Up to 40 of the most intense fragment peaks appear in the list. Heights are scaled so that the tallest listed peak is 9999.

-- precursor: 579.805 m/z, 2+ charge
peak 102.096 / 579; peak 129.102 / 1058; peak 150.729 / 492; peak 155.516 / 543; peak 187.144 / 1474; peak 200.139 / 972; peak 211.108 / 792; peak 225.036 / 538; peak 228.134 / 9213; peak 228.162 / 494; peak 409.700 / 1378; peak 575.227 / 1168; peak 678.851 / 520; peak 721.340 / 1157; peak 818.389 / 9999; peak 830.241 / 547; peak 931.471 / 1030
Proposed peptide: LNIPGMSVCPK
Probability: 90%
Formula: C50H87N13O14S2 | Theoretical neutral mass: 1157.5937 Da | Matched intensity: 84% | Taxon: Eubacterium maltosivorans | Neutral mass: 1157.595 Da | Order not fixed by the main ion series: L1-N2, G5-K11
Assignments: 129.102 -> y1-H2O+, 200.139 -> a2+, 211.108 -> b2-NH3+, 228.134 -> b2+, 409.700 -> y8++, 575.227 -> int PGMSVC, 721.340 -> y7+, 818.389 -> y8+, 931.471 -> y9+

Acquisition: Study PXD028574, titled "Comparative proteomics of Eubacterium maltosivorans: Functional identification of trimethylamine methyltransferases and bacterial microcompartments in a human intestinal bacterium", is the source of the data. Sample source (organism): Eubacterium maltosivorans. Eubacterium maltosivorans, a human gut bacterium, was grown on different quaternary amines (carnitine, choline, betaine) and a further condition to identify proteins such as trimethylamine methyltransferases and bacterial microcompartment proteins involved in their degradation. Each condition was done in two biological replicates and analysed by shotgun proteomics. Sample conditions: material: cells; medium: basal medium with 2.5 g/L peptone and 2.5 g/L yeast extract; time: late exponential phase. Peptides were generated by digestion with trypsin. Instrument: Orbitrap Exploris 480 (fragmentation by HCD).